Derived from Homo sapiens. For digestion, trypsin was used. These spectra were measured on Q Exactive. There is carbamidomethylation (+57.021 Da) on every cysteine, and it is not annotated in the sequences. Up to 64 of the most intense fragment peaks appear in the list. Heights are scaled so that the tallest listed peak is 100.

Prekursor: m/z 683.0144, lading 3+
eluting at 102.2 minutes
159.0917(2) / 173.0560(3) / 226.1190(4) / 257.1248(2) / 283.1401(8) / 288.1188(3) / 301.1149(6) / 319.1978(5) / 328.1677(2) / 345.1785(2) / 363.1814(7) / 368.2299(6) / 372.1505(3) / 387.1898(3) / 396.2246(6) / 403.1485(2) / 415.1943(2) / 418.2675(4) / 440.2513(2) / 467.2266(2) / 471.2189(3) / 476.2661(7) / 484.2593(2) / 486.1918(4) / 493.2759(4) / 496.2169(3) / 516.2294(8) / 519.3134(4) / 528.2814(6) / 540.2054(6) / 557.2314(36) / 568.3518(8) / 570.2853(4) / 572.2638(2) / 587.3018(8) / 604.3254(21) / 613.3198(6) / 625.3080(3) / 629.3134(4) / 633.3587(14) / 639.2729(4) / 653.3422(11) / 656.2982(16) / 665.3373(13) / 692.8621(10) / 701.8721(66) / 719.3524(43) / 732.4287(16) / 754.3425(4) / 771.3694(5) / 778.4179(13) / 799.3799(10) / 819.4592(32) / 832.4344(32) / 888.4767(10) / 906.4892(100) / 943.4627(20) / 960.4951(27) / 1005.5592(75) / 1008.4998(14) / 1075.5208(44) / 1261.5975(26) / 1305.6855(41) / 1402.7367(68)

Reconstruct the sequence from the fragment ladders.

The precursor, m/z 683.0144 with charge state 3+, has neutral mass 2046.021 Da.

y fragments, read from the C-terminus, starting with one water and one proton (19.018):
y? 319.1978: +300.1800 = unidentified residues
y? 418.2675: +99.0697 = V
y? 519.3134: +101.0459 = T
y? 633.3587: +114.0453 = N
y? 732.4287: +99.0700 = V
y? 819.4592: +87.0305 = S
y? 906.4892: +87.0300 = S
y? 1005.5592: +99.0700 = V
The last y ion falls 1041.47 short of MH+, which corresponds to unidentified residues

b ions, from the N-terminus, starting at a proton (1.007):
b? 173.0560: +172.0487 = a gap that fits D + G (order open)
b? 301.1149: +128.0589 = Q
b? 372.1505: +71.0356 = A
b? 486.1918: +114.0413 = N
b? 557.2314: +71.0396 = A
b? 656.2982: +99.0668 = V

Across the two ladders, b 656.2982 to the complement of y 1005.5592: 386.18 = unidentified residues

From these steps alone: <172.0487>QANAV<386.18>VSSVNTV<300.1800>.

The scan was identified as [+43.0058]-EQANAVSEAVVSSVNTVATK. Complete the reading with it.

The gap of 172.0487 is [+43.0058]-E, calculated 172.048.
The gap of 386.18 is SEAV, calculated 386.180.
The gap of 300.1800 is ATK, calculated 300.180.
Total: 2046.023 Da calculated, 2046.021 Da from the precursor.

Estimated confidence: probable, 90%
Peak labels:
173.0560 → b1
257.1248 → int. ANA
288.1188 → int. SEA
301.1149 → b2
319.1978 → y3
372.1505 → b3
387.1898 → int. AVSE
418.2675 → y4
486.1918 → b4
519.3134 → y5
540.2054 → b5-NH3
557.2314 → b5
633.3587 → y6
639.2729 → b6-NH3
656.2982 → b6
732.4287 → y7
819.4592 → y8
888.4767 → y9-H2O
906.4892 → y9
1005.5592 → y10